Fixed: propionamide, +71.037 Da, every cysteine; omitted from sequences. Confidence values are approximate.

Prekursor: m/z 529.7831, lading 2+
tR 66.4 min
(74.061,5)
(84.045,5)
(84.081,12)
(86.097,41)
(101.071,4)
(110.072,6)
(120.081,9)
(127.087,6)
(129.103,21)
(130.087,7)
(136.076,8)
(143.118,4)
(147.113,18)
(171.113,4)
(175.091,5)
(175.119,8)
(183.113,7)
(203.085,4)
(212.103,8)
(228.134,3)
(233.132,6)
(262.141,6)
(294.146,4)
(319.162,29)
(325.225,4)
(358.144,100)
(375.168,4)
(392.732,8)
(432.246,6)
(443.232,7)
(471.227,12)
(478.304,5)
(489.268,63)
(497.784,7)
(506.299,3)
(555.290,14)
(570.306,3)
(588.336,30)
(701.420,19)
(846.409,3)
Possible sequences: {"[-18.0106]-EVM[+15.9949]LVGIGDK": "more likely than not"}
Neutral mass: 1057.552 Da
Assignments: a1+ at 84.045 | imm K-NH3 at 84.081 | imm L/I at 86.097 | y1-H2O+ at 129.103 | y1-NH3+ at 130.087 | internal GI-CO at 143.118 | y1+ at 147.113 | internal GI at 171.113 | a2+ at 183.113 | internal GIG at 228.134 | y2+ at 262.141 | b3-CH4SO+ at 294.146 | y3+ at 319.162 | b3+ at 358.144 | y4+ at 432.246 | a4+ at 443.232 | b4+ at 471.227 | y5+ at 489.268 | prec-CH4SO++ at 497.784 | b5-CH4SO+ at 506.299 | y6+ at 588.336 | y7+ at 701.420

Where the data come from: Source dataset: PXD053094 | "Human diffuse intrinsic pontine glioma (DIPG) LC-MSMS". Species sampled: Homo sapiens. Conditions of this sample: material: anti-Flag immunoprecipitate from whole-cell lysate; extract: Flag affinity pull-down, SDS-PAGE gel bands. The proteins underwent trypsin digestion. Note that the data were acquired on Q Exactive HF with HCD fragmentation.